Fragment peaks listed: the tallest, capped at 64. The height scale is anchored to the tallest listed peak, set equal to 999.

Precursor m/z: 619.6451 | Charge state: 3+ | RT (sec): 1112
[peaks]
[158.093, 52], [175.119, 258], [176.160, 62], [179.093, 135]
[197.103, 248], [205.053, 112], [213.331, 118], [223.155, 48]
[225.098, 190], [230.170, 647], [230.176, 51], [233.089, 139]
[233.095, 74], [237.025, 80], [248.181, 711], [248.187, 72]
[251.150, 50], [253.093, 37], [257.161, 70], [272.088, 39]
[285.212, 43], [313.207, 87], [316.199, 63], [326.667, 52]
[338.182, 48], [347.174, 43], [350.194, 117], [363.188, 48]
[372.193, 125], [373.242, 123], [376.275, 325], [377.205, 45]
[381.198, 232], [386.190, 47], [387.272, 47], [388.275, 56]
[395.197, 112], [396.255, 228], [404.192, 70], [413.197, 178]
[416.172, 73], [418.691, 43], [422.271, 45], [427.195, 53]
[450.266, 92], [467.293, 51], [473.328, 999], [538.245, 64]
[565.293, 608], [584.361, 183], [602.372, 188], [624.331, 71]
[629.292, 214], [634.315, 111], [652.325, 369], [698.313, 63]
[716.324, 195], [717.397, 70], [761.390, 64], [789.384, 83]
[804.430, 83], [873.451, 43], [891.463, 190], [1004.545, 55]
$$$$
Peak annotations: 376.275 -> y1; 473.328 -> y2; 602.372 -> y3; 717.397 -> y4; 804.430 -> y5; 891.463 -> y6; 1004.545 -> y7; 377.205 -> b1; 629.292 -> b3; 716.324 -> b4; 427.195 -> b5++; 584.361 -> y3-H2O; 350.194 -> y4-H2O++; 873.451 -> y6-H2O; 450.266 -> b2-CH4SO; 565.293 -> b3-CH4SO; 652.325 -> b4-CH4SO; 698.313 -> b4-H2O; 789.384 -> b5-CH4SO; 338.182 -> int(SHL); 230.170 -> whole tag
Rank 1: (tmt)-M(ox)HDSHLSSDEPK(tmt), 0.99
Mods: a TMT 6/10/11-plex tag on the N-terminus, oxidation on M1 and a TMT 6/10/11-plex tag on K12; Mass error: -0.3 ppm; Matched intensity: 50%; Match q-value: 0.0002; Measured neutral mass: 1855.913 Da; Order not shown by the fragments: H2-D3

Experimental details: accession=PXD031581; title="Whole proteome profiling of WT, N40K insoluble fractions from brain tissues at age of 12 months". Organism: Mus musculus. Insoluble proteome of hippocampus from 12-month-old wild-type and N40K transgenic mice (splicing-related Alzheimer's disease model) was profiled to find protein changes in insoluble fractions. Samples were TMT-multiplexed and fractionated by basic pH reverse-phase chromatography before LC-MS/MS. The sample: run type: fraction series; material: hippocampus; time: 12 months of age; extract: RIPA-insoluble fraction (8 M urea, 2% SDS); tmt mix: wild type and N40K transgenic; fraction: 30. The protein sample was treated with trypsin for digestion. Fragmentation by HCD; spectra measured on Q Exactive HF.